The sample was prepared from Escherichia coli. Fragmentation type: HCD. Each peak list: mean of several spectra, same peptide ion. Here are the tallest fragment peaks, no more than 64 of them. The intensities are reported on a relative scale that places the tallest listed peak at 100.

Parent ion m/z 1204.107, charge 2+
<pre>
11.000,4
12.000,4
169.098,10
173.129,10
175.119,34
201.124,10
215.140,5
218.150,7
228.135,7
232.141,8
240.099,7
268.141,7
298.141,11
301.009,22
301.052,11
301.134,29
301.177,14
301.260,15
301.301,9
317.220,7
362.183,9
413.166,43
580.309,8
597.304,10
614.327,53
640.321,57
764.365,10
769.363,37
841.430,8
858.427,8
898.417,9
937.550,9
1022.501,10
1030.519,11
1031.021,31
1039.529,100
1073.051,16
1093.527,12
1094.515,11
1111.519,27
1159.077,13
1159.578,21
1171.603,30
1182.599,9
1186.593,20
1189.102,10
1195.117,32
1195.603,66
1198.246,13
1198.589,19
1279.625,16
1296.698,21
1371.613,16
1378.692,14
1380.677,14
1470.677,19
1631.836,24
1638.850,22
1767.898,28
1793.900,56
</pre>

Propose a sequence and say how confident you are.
{"SIEQRPLIVMENVEEGGFFGR": 0.99}

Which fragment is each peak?
  175.119 y1
  232.141 y2
  640.321 y6
  769.363 y7
  1111.519 y10
  1371.613 y12
  1470.677 y13
  1793.900 y16
  1039.529 y18²⁺
  201.124 b2
  614.327 b5
  937.550 b8
  1296.698 b11
  1638.850 b14
  1767.898 b15
  362.183 y3-NH3
  1030.519 y18-H2O²⁺
  1031.021 y18-NH3²⁺
  597.304 b5-NH3
  173.129 a2
  1195.603 p-NH3²⁺

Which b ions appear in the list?
b2, b5, b8, b11, b14 and b15.

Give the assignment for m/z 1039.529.
For m/z 1039.529, the assignment is y18²⁺: the last 18 residues (QRPLIVMENVEEGGFFGR), charge 2+.

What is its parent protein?
D-alanyl-D-alanine carboxypeptidase DacC (dacC, P08506), residues 362 to 382.

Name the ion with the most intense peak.
Identity of m/z 1039.529: y18²⁺ - the last 18 residues (QRPLIVMENVEEGGFFGR), charge 2+.